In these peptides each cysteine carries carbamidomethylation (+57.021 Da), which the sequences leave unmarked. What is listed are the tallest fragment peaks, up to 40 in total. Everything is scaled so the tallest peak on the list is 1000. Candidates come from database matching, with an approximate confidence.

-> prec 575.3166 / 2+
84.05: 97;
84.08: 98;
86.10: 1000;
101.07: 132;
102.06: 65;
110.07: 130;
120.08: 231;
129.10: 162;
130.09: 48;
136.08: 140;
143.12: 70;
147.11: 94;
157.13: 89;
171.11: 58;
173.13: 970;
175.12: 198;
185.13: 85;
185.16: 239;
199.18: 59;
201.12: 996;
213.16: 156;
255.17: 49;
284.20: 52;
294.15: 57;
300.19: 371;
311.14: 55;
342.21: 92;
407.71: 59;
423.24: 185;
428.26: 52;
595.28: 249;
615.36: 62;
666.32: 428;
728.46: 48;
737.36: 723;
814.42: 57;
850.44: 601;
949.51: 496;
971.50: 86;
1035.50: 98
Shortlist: {"TVVLAAGDTFR": 0.99}
Mods: none | Molecular formula: C51H84N14O16 | Explained intensity: 79% | Backbone bonds with an ion: 7 of 10 | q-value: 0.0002
Interpreted peaks: y1 175.12, y3 423.24, y5 595.28, y6 666.32, y7 737.36, y8 850.44, y9 949.51, b2 201.12, b3 300.19, a2 173.13, int(LA-CO) 157.13, int(LA) 185.13, int(VL-CO) 185.16, int(VL) 213.16, int(VLA) 284.20, imm(L/I) 86.10, imm(F) 120.08

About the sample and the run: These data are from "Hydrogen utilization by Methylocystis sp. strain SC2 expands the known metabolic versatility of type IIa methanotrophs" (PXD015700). Organism of origin: Methylocystis hydrogenophila. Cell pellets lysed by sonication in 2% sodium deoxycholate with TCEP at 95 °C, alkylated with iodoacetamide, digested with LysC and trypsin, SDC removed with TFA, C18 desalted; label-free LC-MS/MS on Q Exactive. Recorded for this sample: strain: SC2; material: cells. The proteins had been digested by trypsin. Measurements were performed with Q Exactive as the instrument.